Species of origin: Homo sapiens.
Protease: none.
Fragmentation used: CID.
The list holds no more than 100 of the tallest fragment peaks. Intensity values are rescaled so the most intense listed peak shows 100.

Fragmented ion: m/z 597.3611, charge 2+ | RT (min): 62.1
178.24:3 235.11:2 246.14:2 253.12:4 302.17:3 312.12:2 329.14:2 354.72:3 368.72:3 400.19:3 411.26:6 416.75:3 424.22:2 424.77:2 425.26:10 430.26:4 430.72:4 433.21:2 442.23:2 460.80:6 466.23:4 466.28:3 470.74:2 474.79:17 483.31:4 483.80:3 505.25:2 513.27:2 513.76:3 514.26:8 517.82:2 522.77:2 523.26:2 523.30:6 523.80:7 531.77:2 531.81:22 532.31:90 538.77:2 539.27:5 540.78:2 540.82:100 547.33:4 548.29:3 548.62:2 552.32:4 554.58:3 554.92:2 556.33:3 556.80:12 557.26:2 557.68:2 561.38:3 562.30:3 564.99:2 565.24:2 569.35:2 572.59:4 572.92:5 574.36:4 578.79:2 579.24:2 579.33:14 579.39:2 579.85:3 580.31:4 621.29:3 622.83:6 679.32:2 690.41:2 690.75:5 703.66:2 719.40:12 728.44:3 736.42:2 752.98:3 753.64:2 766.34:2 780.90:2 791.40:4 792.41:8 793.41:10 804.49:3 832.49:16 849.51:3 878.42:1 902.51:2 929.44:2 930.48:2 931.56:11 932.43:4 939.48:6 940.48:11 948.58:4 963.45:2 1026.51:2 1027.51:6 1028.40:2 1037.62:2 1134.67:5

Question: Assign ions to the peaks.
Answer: 246.14 = y2+; 368.72 = b5++; 416.75 = b6-NH3++; 424.22 = int(FLY); 425.26 = b6++; 466.28 = b7-NH3++; 474.79 = b7++; 523.30 = b8-NH3++; 531.81 = b8++; 556.33 = b4-NH3+; 719.40 = b5-NH3+; 736.42 = b5+; 832.49 = b6-NH3+; 849.51 = b6+; 931.56 = b7-NH3+; 948.58 = b7+; 1037.62 = y8+

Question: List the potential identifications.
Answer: RRFLYIVNL
Confidence: 0.99